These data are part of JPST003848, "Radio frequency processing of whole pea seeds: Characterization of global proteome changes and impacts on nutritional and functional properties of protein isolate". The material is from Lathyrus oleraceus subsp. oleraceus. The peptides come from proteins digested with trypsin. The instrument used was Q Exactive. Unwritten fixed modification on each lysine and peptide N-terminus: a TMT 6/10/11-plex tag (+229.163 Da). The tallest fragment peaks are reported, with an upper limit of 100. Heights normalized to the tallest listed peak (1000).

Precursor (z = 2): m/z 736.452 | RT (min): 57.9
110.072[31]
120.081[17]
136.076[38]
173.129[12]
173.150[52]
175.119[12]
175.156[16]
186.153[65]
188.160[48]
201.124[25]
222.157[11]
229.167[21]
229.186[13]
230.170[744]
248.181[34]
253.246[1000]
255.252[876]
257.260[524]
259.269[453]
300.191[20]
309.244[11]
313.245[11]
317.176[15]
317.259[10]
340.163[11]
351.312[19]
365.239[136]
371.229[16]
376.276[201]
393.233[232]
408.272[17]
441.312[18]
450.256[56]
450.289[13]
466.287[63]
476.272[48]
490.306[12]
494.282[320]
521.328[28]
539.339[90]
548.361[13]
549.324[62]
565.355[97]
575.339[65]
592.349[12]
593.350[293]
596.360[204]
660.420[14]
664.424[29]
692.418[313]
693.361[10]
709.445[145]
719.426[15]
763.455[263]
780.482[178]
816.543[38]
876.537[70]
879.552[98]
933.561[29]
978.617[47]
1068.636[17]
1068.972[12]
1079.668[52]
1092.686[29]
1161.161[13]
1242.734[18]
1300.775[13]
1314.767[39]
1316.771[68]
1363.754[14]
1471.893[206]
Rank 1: YTVVALGYK, 0.99
Mods: only the fixed ones
Chemical formula: C65[13C]8H116N12[15N]2O17
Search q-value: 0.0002
Source protein: lactoylglutathione lyase (KIW84_040171, A0A9D5AMM0)
Species: Pisum sativum
Neutral mass: 1470.889 Da
Order not shown by the fragments: none
Annotation:
  376.276 y1
  539.339 y2
  596.360 y3
  709.445 y4
  780.482 y5
  879.552 y6
  978.617 y7
  1079.668 y8
  393.233 b1
  494.282 b2
  593.350 b3
  692.418 b4
  763.455 b5
  876.537 b6
  933.561 b7
  521.328 y2-18
  476.272 b2-18
  575.339 b3-18
  365.239 a1
  466.287 a2
  565.355 a3
  664.424 a4
  1471.893 precursor
  300.191 int(TVV)
  371.229 int(TVVA)
  136.076 imm. Y
  230.170 intact tag